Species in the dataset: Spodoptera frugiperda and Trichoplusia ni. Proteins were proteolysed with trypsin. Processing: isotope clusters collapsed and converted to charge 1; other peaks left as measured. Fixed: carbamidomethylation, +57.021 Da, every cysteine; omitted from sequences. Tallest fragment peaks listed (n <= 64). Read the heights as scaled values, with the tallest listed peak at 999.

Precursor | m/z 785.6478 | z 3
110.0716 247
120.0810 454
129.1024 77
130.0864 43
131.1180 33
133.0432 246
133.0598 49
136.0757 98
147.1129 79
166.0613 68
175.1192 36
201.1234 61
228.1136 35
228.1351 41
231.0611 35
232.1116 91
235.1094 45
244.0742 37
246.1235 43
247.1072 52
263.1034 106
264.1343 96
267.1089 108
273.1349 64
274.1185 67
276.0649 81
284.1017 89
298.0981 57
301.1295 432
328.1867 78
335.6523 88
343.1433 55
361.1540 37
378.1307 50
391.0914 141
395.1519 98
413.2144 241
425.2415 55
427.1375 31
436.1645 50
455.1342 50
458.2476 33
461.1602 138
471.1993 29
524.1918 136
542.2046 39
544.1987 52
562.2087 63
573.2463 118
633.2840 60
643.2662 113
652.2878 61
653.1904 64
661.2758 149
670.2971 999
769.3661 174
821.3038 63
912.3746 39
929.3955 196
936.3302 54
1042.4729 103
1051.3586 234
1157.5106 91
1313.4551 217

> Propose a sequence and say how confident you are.
YHCTVCDDFDLCVPCHEK
Probability: 99%

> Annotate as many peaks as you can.
110.07 = Imm-H, 120.08 = Imm-F, 129.10 = y1-H2O, 130.09 = y1-NH3, 133.04 = Imm-C(cam), 136.08 = Imm-Y, 147.11 = y1, 201.12 = internal TV, 231.06 = internal DD, 235.11 = internal DF-CO, 263.10 = internal DF, 267.11 = internal HE, 273.13 = a2, 276.06 = internal CD, 298.10 = internal HC, 301.13 = b2, 335.65 = y5++, 343.14 = internal CTV-H2O, 361.15 = internal CTV, 378.13 = internal DDF, 391.09 = internal CDD, 395.15 = internal PCH, 413.21 = y3, 427.14 = internal CHE, 461.16 = b3, 524.19 = internal PCHE, 544.20 = b4-H2O, 562.21 = b4, 573.25 = y4, 633.28 = a5, 643.27 = b5-H2O, 652.29 = y5-H2O, 661.28 = b5, 670.30 = y5, 769.37 = y6, 821.30 = b6, 912.37 = y7-NH3, 929.40 = y7, 936.33 = b7, 1042.47 = y8, 1051.36 = b8, 1157.51 = y9, 1313.46 = b10

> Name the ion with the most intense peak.
The peak at m/z 670.2971 comes from y5, that is, the last 5 residues (PCHEK), charge 1+.

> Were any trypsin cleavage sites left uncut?
Zero.

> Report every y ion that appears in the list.
y1, y3, y4, y5, y6, y7, y8 and y9.